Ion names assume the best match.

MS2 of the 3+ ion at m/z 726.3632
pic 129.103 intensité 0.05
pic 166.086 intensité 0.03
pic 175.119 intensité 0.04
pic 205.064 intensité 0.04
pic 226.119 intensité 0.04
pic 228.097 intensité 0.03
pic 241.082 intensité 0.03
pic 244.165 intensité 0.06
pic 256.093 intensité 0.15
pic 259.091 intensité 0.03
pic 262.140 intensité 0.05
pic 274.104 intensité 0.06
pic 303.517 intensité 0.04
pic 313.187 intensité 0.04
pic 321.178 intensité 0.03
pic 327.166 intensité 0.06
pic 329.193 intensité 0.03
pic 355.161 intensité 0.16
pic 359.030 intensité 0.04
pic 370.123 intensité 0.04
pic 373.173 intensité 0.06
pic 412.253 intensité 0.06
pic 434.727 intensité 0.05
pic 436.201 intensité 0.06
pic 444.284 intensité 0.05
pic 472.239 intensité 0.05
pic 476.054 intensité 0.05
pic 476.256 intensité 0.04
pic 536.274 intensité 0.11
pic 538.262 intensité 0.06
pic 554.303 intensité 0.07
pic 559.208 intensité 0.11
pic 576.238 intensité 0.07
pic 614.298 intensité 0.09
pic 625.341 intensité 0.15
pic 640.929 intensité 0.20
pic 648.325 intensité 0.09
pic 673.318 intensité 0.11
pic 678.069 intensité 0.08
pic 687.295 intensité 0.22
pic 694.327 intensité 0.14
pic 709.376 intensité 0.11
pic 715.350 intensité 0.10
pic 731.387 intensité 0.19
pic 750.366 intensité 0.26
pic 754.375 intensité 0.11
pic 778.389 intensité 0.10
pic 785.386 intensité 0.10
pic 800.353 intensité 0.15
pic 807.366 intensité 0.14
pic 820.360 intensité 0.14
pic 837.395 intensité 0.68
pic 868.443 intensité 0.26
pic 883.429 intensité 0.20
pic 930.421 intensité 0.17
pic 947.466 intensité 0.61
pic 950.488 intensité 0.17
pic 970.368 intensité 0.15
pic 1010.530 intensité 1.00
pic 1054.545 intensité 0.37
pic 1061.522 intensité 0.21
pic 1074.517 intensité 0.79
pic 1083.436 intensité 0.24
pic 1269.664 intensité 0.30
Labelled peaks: 321.178 -> y3 +SSK, 436.201 -> y4 +D, 750.366 -> y8, 837.395 -> y9 +S, 950.488 -> y10 +L, 559.208 -> b5, 687.295 -> b6 +K, 614.298 -> b11^2, 129.103 -> y1-18, 820.360 -> y9-17, 1061.522 -> y11-17, 373.173 -> int GSID
Proposed sequence: (fo)-GSDRDKPTTLQLSGGSIDSSK (0.30) or something unlisted (0.70)
Precursor neutral mass: 2176.068 Da

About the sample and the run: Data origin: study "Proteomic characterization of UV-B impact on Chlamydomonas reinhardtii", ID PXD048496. This sample is of Chlamydomonas reinhardtii origin. Digest: trypsin. Measured on Q Exactive HF.